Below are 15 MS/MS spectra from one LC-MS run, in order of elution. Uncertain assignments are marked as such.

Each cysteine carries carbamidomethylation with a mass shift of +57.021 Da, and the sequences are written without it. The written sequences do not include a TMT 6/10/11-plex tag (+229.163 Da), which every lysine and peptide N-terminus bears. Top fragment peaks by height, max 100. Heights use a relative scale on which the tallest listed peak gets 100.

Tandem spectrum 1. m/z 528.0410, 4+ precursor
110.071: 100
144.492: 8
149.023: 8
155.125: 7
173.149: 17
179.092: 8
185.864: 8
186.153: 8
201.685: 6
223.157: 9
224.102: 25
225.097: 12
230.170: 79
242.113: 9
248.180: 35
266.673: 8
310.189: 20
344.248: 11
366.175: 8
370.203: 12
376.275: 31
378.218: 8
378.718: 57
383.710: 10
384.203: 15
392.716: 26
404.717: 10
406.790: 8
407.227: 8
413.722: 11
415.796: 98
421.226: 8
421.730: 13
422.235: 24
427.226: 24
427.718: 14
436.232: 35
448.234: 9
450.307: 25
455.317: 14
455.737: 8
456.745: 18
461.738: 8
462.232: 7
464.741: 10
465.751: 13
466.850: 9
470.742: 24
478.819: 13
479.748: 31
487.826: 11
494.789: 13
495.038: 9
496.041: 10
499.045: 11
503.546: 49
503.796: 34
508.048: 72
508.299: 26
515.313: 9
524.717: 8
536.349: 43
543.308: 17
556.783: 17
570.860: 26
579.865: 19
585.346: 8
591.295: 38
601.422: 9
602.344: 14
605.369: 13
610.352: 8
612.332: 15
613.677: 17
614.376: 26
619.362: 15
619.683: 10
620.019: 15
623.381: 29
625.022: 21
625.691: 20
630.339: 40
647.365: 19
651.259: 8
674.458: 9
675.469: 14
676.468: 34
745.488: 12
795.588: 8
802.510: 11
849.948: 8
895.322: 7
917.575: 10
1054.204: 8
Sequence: RSSSHSSPGS[+79.9663]PKK (prob. 90%); or RSSSHSS[+79.9663]PGSPKK (prob. 5%)
Modified residues: phosphorylation on S10
Ion assignments under the best match: immonium H 110.071, internal SPG-H2O 224.102, tag ion 230.170, internal SPG 242.113, y1 376.275, b5-H2O 2+ 383.710, b5-NH3 2+ 384.203, b5 2+ 392.716, y3 2+ 415.796, b6-H2O 2+ 427.226, b6-NH3 2+ 427.718, b6 2+ 436.232, y4-H3PO4 2+ 450.307, b7-H2O 2+ 470.742, y5-H3PO4 2+ 478.819, b7 2+ 479.748, precursor-H3PO4 4+ 503.546, precursor-H3PO4 4+ 13C 503.796, b3-NH3 543.308, b9 2+ 556.783, y7-H3PO4 2+ 570.860, b10-H3PO4 2+ 591.295, y8-H3PO4 2+ 614.376, b4-NH3 630.339, b4 647.365

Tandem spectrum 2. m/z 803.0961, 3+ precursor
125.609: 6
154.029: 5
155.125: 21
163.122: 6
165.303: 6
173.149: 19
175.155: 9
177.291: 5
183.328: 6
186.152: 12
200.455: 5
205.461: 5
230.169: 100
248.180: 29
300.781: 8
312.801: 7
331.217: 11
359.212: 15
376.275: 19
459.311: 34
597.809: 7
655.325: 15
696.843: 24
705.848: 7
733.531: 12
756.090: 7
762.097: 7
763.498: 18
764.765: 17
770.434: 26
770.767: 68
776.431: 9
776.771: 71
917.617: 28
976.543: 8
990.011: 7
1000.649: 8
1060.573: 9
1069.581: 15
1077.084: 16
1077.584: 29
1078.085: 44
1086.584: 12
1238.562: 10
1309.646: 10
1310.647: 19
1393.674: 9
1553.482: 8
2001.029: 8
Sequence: ESSSCGKDT[+79.9663]PSKK (prob. 99%)
Modified residues: phosphorylation on T9
Ion assignments: tag ion 230.169, a1 331.217, b1 359.212, y1 376.275, y4 2+ 459.311, b7 2+ 597.809, b8 2+ 655.325, b9-H3PO4 2+ 696.843, y2 733.531, precursor-H3PO4 3+ 770.434, precursor-H3PO4 3+ 13C 770.767, y4 917.617, y5-H3PO4 1000.649, b8 1309.646

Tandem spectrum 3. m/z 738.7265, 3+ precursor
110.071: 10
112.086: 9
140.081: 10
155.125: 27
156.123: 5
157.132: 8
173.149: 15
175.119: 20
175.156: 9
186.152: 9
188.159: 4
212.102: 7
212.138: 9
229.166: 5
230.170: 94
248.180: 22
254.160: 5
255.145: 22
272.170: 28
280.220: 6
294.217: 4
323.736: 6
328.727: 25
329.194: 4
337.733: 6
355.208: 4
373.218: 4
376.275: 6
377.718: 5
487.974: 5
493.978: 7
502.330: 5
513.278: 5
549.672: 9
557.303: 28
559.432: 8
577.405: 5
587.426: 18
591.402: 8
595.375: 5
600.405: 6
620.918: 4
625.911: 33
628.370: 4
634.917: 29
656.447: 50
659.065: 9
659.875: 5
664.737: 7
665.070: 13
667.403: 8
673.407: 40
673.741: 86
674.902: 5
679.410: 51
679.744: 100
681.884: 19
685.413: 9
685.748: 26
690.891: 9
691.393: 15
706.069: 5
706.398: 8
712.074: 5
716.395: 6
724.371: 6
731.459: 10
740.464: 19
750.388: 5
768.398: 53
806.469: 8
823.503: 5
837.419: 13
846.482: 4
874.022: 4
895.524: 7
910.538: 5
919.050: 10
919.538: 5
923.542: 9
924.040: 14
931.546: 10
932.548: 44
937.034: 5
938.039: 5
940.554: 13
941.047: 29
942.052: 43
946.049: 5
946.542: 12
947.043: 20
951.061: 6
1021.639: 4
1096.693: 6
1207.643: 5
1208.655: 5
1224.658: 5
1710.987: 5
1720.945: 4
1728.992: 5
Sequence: KS[+79.9663]PAKS[+79.9663]PNPSTPR (prob. 98%)
Modified residues: phosphorylation on S2 and phosphorylation on S6
Ion assignments: immonium R-NH3 112.086, y1 175.119, tag ion 230.170, y2-H2O 254.160, y2-NH3 255.145, y2 272.170, b1 2+ 294.217, b2-H3PO4 2+ 328.727, y3-H2O 355.208, y3 373.218, b2 2+ 377.718, y5 557.303, a1 559.432, b1 587.426, b5-H3PO4 2+ 591.402, b2-H3PO4 656.447, b6-H3PO4 2+ 674.902, y11-H3PO4 2+ 681.884, precursor-H3PO4 3+ 706.069, precursor-H3PO4 3+ 13C 706.398, y7-H2O 750.388, y7 768.398, y8-H3PO4 837.419

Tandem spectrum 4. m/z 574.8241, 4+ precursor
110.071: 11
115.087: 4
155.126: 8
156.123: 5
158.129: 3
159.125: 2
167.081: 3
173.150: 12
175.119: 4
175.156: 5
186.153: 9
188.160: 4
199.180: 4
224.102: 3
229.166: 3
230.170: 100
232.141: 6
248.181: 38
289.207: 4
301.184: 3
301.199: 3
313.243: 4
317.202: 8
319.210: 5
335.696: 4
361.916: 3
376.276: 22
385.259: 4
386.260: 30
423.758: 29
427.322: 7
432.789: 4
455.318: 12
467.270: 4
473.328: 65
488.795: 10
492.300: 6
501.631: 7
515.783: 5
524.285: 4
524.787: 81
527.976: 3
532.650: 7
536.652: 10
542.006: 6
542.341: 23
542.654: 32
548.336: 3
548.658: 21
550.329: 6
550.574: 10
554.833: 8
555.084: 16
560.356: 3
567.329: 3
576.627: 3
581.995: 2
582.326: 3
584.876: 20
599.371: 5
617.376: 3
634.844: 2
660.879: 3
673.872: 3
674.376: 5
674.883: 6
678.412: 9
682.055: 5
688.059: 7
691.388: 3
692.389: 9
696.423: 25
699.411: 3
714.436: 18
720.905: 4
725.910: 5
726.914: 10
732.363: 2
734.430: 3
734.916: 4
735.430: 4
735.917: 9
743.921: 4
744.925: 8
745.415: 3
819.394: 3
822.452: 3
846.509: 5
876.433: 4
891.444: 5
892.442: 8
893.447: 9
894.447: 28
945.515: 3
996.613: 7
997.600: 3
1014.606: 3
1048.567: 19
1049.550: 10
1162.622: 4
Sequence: SKGDSDPKPGS[+79.9663]PK (prob. 60%); or SKGDS[+79.9663]DPKPGSPK (prob. 40%)
Ion assignments under the best match: tag ion 230.170, a1 289.207, b1 317.202, y1 376.276, b4 2+ 423.758, y2-H2O 455.318, b5 2+ 467.270, y2 473.328, b8 3+ 501.631, b6-H2O 2+ 515.783, b6 2+ 524.787, precursor-H3PO4 4+ 550.329, y6-H2O 2+ 567.329, y4-H3PO4 599.371, y5-H3PO4 696.423, b4 846.509, b6 1048.567

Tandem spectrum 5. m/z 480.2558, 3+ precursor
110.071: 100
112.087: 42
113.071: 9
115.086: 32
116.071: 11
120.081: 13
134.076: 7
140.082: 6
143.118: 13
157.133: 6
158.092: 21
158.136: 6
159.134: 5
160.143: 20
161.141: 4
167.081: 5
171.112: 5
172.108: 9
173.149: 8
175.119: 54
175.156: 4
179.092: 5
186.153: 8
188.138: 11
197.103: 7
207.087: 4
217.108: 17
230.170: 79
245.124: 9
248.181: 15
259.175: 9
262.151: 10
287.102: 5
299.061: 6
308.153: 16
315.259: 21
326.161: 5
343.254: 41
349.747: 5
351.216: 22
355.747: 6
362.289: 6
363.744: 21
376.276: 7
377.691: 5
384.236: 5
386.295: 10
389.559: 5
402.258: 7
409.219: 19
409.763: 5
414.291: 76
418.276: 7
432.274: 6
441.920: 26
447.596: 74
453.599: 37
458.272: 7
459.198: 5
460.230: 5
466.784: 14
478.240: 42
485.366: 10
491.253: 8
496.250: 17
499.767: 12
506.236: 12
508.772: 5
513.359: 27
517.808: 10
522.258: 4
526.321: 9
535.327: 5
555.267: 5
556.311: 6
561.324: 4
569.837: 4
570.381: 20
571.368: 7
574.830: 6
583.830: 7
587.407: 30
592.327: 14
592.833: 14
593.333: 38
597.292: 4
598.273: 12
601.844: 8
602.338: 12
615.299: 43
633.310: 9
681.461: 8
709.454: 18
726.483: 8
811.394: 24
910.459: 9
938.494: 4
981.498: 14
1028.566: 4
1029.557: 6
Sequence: LAVGRHS[+79.9663]FSR (prob. 99%)
Modified residues: phosphorylation on S7
Ion assignments: immonium H 110.071, immonium R-NH3 112.087, immonium F 120.081, internal AV-CO 143.118, y1-NH3 158.092, internal AV 171.112, y1 175.119, tag ion 230.170, y2-NH3 245.124, y2 262.151, y5-H3PO4 2+ 308.153, a1 315.259, b1 343.254, b5 2+ 363.744, internal AVGR 384.236, a2 386.295, y3 409.219, b2 414.291, b6 2+ 432.274, precursor-H3PO4 3+ 447.596, b7-H3PO4 2+ 466.784, y4-H3PO4 478.240, a3 485.366, y9-H3PO4 2+ 499.767, b3 513.359, b4 570.381, b9-H3PO4 2+ 583.830, y5-H3PO4 615.299, b5-NH3 709.454, b5 726.483

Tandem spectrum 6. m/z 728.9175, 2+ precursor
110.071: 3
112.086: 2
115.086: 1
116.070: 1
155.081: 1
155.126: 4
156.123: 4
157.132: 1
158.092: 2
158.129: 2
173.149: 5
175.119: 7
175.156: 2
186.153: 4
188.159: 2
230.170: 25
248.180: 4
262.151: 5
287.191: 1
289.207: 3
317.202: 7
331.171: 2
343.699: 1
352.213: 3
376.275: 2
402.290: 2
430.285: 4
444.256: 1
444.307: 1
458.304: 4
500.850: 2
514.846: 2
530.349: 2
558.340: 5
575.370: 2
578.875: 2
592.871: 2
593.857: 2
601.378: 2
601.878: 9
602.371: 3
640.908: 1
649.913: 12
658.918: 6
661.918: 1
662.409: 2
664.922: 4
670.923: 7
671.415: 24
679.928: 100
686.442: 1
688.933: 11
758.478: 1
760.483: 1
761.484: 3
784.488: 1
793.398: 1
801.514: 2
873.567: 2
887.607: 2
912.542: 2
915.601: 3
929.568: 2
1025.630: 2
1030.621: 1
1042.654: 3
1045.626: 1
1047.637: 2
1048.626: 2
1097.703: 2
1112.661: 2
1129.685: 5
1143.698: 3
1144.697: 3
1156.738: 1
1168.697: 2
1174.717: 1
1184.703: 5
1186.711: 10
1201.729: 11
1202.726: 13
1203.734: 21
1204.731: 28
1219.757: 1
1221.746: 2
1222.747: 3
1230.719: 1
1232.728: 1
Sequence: SLQKLS[+79.9663]SR (prob. 98%)
Modified residues: phosphorylation on S6
Ion assignments: immonium R-NH3 112.086, y1-NH3 158.092, y1 175.119, tag ion 230.170, y2 262.151, a1 289.207, b1 317.202, y3-H3PO4 331.171, a2 402.290, b2 430.285, y4-H3PO4 444.256, b4 2+ 458.304, b5 2+ 514.846, a3 530.349, b3 558.340, b7-H3PO4 2+ 592.871, precursor-H3PO4 2+ 679.928, y5-H3PO4 801.514, a4 887.607, b4 915.601, y6-H3PO4 929.568, y7-H3PO4 1042.654, b6-H3PO4 1097.703

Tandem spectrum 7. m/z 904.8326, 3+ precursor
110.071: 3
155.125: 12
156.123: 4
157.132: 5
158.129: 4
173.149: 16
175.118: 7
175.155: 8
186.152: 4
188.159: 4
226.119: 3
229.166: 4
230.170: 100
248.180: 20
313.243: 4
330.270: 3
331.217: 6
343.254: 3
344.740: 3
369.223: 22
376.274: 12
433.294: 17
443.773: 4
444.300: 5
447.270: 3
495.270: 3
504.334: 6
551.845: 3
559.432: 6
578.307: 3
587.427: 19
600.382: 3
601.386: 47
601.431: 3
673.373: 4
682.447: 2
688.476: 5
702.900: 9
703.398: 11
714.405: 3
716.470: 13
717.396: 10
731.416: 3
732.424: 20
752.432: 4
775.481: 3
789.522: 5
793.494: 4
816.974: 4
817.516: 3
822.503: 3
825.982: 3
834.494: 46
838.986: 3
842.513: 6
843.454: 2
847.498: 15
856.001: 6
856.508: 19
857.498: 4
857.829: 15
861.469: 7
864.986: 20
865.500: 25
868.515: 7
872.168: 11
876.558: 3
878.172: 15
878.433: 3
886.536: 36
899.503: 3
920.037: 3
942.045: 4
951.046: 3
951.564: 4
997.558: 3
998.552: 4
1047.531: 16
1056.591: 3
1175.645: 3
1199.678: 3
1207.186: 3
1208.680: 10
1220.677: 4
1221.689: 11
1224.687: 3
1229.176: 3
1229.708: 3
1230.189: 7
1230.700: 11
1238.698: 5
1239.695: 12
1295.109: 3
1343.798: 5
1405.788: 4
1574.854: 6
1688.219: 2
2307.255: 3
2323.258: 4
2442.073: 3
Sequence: KETS[+79.9663]PQVKGEEMPAGK (prob. 99%)
Modified residues: phosphorylation on S4
Ion assignments: internal PAG 226.119, tag ion 230.170, y1 376.274, y2 433.294, b4-H3PO4 2+ 443.773, y3 504.334, a1 559.432, b1 587.427, y4 601.386, internal KGEE 673.373, internal PQVK 682.447, a2 688.476, y9 2+ 702.900, y9 2+ 13C 703.398, b2 716.470, y5 732.424, y10 2+ 752.432, a3 789.522, b3 817.516, y6-H2O 843.454, y6 861.469, y12 2+ 864.986, precursor-H3PO4 3+ 872.168, b4-H3PO4 886.536, y13-H3PO4 2+ 899.503, b11-H3PO4 2+ 942.045, y8 1047.531

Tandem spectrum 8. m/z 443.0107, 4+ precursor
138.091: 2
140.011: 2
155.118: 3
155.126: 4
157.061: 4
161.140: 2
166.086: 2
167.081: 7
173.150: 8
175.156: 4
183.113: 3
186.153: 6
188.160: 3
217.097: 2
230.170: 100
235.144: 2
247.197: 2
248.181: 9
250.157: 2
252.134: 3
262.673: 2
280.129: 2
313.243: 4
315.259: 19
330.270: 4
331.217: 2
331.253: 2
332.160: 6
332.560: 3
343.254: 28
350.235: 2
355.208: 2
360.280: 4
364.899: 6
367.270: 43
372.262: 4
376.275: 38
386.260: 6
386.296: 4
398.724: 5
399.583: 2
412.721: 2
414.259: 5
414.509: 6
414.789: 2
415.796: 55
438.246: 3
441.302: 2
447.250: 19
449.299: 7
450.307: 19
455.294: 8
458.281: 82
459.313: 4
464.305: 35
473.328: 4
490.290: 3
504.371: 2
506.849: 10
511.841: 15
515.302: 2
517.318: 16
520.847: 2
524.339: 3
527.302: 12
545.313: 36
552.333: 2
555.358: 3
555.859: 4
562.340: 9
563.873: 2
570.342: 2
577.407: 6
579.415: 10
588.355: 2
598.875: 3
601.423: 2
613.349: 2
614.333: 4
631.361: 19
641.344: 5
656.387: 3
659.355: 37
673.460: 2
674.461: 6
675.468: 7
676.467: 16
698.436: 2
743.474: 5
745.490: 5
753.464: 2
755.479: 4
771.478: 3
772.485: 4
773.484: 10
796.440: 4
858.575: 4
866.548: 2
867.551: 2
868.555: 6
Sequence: IDSNIS[+79.9663]PKK (prob. 99%)
Modified residues: phosphorylation on S6
Ion assignments: tag ion 230.170, a1 315.259, b1 343.254, y2 2+ 367.270, y1 376.275, y3 2+ 415.796, y4-H3PO4 2+ 450.307, b2 458.281, y4-H2O 2+ 490.290, y5-H3PO4 2+ 506.849, a3 517.318, b3-H2O 527.302, b3 545.313, y6-H3PO4 2+ 563.873, a4 631.361, b4-H2O 641.344, b4 659.355

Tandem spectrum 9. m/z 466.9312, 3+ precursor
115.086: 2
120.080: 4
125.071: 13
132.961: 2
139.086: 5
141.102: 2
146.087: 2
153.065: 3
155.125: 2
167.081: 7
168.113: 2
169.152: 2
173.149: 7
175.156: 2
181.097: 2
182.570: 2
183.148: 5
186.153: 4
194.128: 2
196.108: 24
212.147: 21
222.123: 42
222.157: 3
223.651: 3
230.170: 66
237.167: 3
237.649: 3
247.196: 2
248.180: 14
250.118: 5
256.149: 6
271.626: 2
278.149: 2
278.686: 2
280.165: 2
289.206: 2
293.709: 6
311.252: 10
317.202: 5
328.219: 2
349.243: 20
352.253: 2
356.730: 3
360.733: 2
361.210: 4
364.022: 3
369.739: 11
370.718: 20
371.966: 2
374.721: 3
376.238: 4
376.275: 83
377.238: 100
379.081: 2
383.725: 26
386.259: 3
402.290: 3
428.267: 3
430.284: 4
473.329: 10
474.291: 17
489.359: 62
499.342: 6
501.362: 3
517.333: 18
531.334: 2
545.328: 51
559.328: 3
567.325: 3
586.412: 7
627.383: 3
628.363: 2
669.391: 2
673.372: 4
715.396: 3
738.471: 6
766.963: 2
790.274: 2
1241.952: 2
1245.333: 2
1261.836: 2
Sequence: FPATS[+79.9663]PLK (prob. 95%)
Modified residues: phosphorylation on S5
Ion assignments: immonium F 120.080, tag ion 230.170, y3 2+ 293.709, y4-H3PO4 2+ 328.219, a1 349.243, y1 376.275, b1 377.238, b2 474.291, y2 489.359, a3 517.333, b3 545.328, y3 586.412, b4-H2O 628.363, b5-H3PO4 715.396

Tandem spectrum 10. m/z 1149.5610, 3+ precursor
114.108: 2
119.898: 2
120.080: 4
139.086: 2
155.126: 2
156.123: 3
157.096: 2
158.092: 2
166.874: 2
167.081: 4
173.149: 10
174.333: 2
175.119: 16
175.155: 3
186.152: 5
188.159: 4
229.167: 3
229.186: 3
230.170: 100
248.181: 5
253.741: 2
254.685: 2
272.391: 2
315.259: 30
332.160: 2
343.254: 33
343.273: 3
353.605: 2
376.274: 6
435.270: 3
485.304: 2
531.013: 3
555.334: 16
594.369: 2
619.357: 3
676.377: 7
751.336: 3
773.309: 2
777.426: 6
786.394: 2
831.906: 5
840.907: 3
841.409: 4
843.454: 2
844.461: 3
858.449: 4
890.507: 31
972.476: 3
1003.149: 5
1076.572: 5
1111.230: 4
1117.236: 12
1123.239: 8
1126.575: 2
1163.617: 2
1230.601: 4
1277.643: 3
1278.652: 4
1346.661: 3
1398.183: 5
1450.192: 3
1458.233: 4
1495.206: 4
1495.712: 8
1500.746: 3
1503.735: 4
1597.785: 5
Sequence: LPDSSNKIEEDRCS[+79.9663]NSADITGPSFIR (prob. 85%); or LPDS[+79.9663]SNKIEEDRCSNSADITGPSFIR (prob. 5%); or LPDSS[+79.9663]NKIEEDRCSNSADITGPSFIR (prob. 5%)
Modified residues: phosphorylation on S14
Ion assignments under the best match: immonium F 120.080, y1-NH3 158.092, y1 175.119, tag ion 230.170, a1 315.259, internal PSF 332.160, b1 343.254, y3 435.270, b3 555.334, y5 619.357, y6 676.377, y7 777.426, y15-H3PO4 2+ 831.906, internal PDSSNK 858.449, y8 890.507, y10 1076.572, y11 1163.617, y12 1277.643, y12 13C 1278.652, y13-H3PO4 1346.661, y25-H3PO4 2+ 1503.735

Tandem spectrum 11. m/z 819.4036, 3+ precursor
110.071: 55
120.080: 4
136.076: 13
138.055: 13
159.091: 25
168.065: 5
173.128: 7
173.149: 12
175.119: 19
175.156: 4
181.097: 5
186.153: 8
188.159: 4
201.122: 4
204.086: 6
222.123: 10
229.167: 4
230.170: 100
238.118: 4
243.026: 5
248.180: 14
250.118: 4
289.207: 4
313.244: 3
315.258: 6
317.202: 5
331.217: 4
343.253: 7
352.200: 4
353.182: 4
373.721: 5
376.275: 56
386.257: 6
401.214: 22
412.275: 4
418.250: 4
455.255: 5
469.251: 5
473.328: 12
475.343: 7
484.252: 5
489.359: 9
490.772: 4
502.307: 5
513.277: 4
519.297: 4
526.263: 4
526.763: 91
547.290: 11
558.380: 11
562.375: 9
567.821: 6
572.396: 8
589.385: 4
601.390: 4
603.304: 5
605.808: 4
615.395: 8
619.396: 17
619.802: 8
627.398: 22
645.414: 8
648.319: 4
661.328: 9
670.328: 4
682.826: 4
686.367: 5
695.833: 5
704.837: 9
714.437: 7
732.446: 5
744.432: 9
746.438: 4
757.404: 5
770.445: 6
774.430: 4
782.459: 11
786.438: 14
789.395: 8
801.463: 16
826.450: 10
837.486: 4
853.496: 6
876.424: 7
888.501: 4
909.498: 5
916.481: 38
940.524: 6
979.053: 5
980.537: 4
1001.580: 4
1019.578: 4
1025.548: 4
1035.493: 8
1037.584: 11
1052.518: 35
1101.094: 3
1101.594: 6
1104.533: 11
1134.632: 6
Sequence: RTESAYDWTS[+79.9663]LSSSSIK (prob. 40%); or RTESAYDWT[+79.9663]SLSSSSIK (prob. 30%); or RTESAYDWTSLSSSS[+79.9663]IK (prob. 10%); or RTESAYDWTSLSSS[+79.9663]SIK (prob. 5%)
Ion assignments under the best match: immonium Y 136.076, immonium W 159.091, tag ion 230.170, b4 2+ 352.200, y1 376.275, b6 2+ 469.251, y2 489.359, b7 2+ 526.763, y3-H2O 558.380, b8 2+ 619.802, y4-H2O 645.414, b9 2+ 670.328, b4-NH3 686.367, b10-H3PO4 2+ 704.837, y5-H2O 732.446, a5 746.438, b5-NH3 757.404, b5 774.430, y6 837.486, b7-NH3 1035.493, b7 1052.518

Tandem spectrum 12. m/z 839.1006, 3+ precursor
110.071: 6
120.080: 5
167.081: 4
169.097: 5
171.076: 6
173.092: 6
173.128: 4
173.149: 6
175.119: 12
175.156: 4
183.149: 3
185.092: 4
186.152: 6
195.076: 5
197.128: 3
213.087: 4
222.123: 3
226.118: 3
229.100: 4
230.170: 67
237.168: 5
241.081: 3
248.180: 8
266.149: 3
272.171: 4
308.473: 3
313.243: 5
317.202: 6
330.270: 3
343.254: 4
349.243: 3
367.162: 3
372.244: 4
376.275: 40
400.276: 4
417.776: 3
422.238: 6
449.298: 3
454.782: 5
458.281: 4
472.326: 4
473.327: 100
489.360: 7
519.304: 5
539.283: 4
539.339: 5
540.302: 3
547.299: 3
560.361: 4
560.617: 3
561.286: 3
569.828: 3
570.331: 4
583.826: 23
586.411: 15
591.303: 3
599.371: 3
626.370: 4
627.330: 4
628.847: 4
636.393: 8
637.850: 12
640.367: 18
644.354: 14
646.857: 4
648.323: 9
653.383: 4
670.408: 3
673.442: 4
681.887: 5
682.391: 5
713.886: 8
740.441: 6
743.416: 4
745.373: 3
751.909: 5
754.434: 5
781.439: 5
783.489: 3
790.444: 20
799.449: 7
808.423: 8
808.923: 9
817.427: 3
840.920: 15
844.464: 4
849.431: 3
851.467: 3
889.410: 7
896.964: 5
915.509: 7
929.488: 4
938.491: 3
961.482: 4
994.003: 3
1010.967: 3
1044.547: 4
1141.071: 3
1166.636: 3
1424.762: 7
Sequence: KSS[+79.9663]TVSEDVEATVPMLQR (prob. 50%); or KS[+79.9663]STVSEDVEATVPMLQR (prob. 25%); or KSSTVS[+79.9663]EDVEATVPMLQR (prob. 10%); or KSST[+79.9663]VSEDVEATVPMLQR (prob. 5%)
Ion assignments under the best match: y1 175.119, tag ion 230.170, b3-H3PO4 2+ 372.244, y4 547.299, y5-NH3 627.330, b8-H3PO4 2+ 637.850, y5 644.354, y6 743.416, b10-H3PO4 2+ 751.909, y7 844.464, y8 915.509, y9 1044.547

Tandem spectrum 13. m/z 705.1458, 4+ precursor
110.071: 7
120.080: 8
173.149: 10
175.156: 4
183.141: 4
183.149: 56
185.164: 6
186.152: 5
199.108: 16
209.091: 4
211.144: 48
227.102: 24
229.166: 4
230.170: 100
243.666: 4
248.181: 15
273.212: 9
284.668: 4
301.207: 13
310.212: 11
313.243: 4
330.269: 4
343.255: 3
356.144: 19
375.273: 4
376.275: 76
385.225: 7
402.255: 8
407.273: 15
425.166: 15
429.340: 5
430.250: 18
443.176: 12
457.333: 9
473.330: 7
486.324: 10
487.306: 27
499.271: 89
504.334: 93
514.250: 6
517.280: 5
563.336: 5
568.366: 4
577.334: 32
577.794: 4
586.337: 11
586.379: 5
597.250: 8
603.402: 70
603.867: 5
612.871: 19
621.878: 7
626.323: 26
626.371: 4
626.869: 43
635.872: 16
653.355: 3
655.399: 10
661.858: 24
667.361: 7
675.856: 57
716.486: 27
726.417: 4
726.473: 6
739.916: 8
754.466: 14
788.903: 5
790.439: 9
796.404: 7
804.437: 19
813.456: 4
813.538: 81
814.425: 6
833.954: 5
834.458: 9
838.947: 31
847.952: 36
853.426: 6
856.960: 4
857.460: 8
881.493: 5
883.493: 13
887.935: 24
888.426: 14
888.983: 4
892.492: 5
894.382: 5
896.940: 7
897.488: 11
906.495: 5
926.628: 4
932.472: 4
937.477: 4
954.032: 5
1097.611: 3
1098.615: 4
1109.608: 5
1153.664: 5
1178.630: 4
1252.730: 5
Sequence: AES[+79.9663]PAEKVPEESVLPLVQK (prob. 99%)
Modified residues: phosphorylation on S3
Ion assignments: internal LP-CO 183.149, internal PE-CO 199.108, internal PE-H2O 209.091, internal LP 211.144, internal PE 227.102, tag ion 230.170, a1 273.212, b1 301.207, internal VLP 310.212, internal PEE 356.144, y1 376.275, a2 402.255, y5 2+ 407.273, internal KV-CO 429.340, b2 430.250, internal PEES 443.176, internal KV 457.333, y2-H2O 486.324, y2-NH3 487.306, b3-H3PO4 499.271, y2 504.334, b7-H3PO4 2+ 577.334, y3-NH3 586.379, b3 597.250, y3 603.402, y9-NH3 2+ 612.871, b7 2+ 626.323, b8-H3PO4 2+ 626.869, internal PAEK 655.399, b5-H3PO4 667.361, b8 2+ 675.856, y4 716.486, b10-H3PO4 2+ 739.916, internal PAEKV 754.466, b10 2+ 788.903, b6-H3PO4 796.404, b11-H3PO4 2+ 804.437, y5 813.538, b12-H3PO4 2+ 847.952, b11 2+ 853.426, b12-H2O 2+ 887.935, b12-NH3 2+ 888.426, b6 894.382, b12 2+ 896.940, b13-H3PO4 2+ 897.488, y6 926.628, b13-H2O 2+ 937.477, b14-H3PO4 2+ 954.032, b7-H3PO4 1153.664, b8-H3PO4 1252.730

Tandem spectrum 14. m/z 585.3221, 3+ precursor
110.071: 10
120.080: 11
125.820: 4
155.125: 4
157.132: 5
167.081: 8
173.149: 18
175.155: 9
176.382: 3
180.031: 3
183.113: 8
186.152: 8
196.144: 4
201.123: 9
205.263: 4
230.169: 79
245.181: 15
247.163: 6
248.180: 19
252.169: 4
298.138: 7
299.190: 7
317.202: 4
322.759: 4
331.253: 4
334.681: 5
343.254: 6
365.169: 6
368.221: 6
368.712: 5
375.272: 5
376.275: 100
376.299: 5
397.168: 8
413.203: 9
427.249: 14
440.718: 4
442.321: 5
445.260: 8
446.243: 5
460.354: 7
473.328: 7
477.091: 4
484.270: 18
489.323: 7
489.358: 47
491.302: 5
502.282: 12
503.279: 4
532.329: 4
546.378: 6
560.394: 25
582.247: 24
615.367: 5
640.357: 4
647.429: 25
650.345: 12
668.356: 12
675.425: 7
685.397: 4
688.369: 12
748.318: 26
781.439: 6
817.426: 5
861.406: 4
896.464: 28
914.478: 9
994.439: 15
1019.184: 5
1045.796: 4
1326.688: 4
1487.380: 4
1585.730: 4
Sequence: S[+79.9663]QGPSLDLSALK (prob. 98%)
Modified residues: phosphorylation on S1
Ion assignments: internal SL-H2O 183.113, internal SL 201.123, tag ion 230.169, y2 2+ 245.181, y1 376.275, b1 397.168, internal PSLD 413.203, b2-H3PO4 427.249, b3-H3PO4 484.270, y2 489.358, y3 560.394, b3 582.247, y10 2+ 615.367, y4 647.429, b5-H3PO4 668.356, b5-H2O 748.318, b6-H3PO4 781.439, b6-H2O 861.406, b7-H3PO4 896.464, b7 994.439

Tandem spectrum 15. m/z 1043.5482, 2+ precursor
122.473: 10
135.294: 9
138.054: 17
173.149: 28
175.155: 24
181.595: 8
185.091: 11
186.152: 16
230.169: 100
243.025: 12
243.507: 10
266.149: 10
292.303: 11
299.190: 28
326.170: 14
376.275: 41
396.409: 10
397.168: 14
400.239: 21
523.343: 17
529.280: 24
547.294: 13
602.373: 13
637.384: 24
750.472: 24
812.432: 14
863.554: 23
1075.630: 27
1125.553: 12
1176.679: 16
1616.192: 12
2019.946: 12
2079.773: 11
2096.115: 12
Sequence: S[+79.9663]TEPSVTPDLLNFK (prob. 95%)
Modified residues: phosphorylation on S1
Ion assignments: tag ion 230.169, internal PDL 326.170, y1 376.275, b1 397.168, b2-H3PO4 400.239, y2 523.343, b3-H3PO4 529.280, y3 637.384, y4 750.472, b6-H3PO4 812.432, y5 863.554, y7 1075.630, b9-H3PO4 1125.553, y8 1176.679

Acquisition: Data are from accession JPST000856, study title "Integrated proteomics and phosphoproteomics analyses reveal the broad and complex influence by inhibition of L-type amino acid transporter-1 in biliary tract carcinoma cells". Organism(s): Homo sapiens. Recorded for this sample: strain: HuCCT1; material: biliary tract cancer cells; extract: IMAC phosphopeptide enrichment. The proteins had been digested by trypsin. The mass spectrometer used for acquisition was Q Exactive.